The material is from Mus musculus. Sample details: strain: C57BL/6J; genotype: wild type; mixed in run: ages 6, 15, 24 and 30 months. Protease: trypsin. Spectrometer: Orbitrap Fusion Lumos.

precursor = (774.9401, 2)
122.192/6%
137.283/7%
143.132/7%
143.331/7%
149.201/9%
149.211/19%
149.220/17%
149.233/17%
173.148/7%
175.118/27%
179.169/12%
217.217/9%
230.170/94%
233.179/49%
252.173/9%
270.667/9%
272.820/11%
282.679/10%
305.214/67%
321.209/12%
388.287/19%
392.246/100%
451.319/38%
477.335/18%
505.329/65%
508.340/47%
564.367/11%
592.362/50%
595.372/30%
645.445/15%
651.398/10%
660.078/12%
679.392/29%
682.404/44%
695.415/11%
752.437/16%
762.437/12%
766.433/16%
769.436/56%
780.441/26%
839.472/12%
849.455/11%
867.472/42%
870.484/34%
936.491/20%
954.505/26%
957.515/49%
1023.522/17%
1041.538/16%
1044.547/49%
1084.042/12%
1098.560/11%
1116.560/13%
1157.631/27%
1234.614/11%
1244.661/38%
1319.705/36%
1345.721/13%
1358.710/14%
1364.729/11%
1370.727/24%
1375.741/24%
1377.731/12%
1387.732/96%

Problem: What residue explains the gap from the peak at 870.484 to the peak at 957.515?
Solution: The spacing of 87.031 matches serine (S), whose residue mass is 87.032.

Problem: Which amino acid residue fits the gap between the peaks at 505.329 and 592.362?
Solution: The peaks are 87.033 apart, matching serine (S) with residue mass 87.032.

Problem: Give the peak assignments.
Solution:
ion	m/z
intact tag	305.214
b1	392.246
y1	451.319
a2	477.335
b2	505.329
y2	508.340
a3	564.367
b3	592.362
y3	595.372
a4	651.398
b4	679.392
y4	682.404
b5-18	762.437
precursor-17(2+)	766.433
y5	769.436
b5	780.441
a6	839.472
b6-18	849.455
b6	867.472
y6	870.484
b7-18	936.491
b7	954.505
y7	957.515
b8-18	1023.522
b8	1041.538
y8	1044.547
b9	1098.560
y9	1157.631

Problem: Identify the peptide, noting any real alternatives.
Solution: (tmtpro)-SLSSTSSSGK(tmtpro)
ID confidence: 0.99
Could also be: -

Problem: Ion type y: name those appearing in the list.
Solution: y1, y2, y3, y4, y5, y6, y7, y8 and y9.